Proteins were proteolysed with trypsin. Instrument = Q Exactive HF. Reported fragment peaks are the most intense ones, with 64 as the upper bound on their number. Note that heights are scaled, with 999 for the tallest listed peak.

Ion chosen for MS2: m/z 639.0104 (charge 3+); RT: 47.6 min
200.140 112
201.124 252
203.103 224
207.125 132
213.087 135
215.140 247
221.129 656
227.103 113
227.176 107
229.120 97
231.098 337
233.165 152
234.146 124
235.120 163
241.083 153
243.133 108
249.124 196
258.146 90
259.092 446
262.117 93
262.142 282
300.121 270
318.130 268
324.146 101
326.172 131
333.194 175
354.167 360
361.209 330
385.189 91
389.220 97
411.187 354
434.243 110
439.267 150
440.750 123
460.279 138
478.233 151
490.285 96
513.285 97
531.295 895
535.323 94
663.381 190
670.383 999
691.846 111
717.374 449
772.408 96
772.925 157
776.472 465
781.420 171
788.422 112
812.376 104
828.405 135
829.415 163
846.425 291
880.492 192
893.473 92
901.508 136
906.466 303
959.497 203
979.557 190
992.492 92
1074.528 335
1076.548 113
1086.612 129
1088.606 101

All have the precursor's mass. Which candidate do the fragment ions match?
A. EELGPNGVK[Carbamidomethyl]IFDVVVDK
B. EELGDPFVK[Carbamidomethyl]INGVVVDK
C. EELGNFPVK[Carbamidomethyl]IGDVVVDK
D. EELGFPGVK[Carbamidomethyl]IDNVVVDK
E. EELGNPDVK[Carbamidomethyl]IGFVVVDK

D; EELGFPGVK[Carbamidomethyl]IDNVVVDK.

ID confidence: 0.90
Fragment ions: 231.10 = a2 | 241.08 = b2-H2O | 259.09 = b2 | 262.14 = y2 | 354.17 = b3-H2O | 361.21 = y3 | 411.19 = b4-H2O | 439.27 = int PGVK[Carbamidomethyl] | 460.28 = y4 | 670.38 = y12(2+) | 788.42 = y7 | 829.42 = b8 | 893.47 = y16(2+) | 901.51 = y8 | 1086.61 = y9